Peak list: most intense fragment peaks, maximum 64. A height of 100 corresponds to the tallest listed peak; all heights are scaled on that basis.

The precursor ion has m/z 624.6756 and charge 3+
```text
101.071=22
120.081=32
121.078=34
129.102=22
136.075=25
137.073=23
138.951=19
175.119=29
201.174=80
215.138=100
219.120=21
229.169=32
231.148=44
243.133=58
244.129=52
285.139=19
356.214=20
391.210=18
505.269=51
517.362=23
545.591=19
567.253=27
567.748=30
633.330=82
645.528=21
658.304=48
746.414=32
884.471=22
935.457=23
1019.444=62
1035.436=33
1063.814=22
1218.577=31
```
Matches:
- ELLIGKDDELLQTQTR (confidence 99%)
PTMs: none
Formula: C80H138N22O29
Precursor error: +2.6 ppm
Matched intensity: 38%
Bonds covered: 8 of 15
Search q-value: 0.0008
Protein match: NAD(P)-binding domain-containing protein (LOC112291703, A0A7I3ZT80)
Species: Physcomitrium patens
Neutral mass: 1871.005 Da
Peak assignments: 175.12 = y1+, 505.27 = y4+, 633.33 = y5+, 746.41 = y6+, 1218.58 = y10+, 243.13 = b2+, 356.21 = b3+, 884.47 = b8+, 215.14 = a2+, 101.07 = Imm-Q

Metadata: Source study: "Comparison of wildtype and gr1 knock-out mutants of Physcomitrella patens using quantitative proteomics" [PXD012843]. Taxonomy: Physcomitrium patens. Sample details: material: protonema; treatment: low light; mixed genotypes: wild type background (plastid roGFP2 sensor line) and gr1 knockout. The protease here was trypsin. MS instrument: Q Exactive | fragmentation: HCD.